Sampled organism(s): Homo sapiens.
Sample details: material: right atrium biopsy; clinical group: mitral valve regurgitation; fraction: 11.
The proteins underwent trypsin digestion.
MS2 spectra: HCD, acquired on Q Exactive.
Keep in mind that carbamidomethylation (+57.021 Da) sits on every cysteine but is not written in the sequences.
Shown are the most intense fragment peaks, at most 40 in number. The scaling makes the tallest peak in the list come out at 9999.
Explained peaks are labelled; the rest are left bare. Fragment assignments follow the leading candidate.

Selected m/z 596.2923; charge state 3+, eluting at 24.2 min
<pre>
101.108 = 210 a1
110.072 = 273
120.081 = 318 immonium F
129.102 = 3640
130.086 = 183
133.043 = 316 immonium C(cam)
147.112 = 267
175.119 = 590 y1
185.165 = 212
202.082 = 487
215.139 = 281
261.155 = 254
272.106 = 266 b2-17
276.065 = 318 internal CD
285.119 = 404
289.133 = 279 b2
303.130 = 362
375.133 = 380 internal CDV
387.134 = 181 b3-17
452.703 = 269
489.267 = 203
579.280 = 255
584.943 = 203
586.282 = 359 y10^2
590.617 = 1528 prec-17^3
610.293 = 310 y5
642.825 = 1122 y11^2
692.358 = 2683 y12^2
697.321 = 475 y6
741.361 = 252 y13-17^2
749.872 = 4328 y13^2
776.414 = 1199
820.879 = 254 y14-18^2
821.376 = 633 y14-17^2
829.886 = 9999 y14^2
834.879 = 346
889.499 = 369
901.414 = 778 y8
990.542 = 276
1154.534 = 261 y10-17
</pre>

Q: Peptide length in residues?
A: Number of residues: 15.

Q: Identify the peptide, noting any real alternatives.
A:
* KCDVLNRGFSGYNTR: 99%
Probably mixed in: SNTISTVDLNK, charge 2, m/z 596.31; its peaks: 147.11: y1, 202.08: b2, 261.16: y2, 303.13: b3, 489.27: y4, 776.41: y7, 889.50: y8, 990.54: y9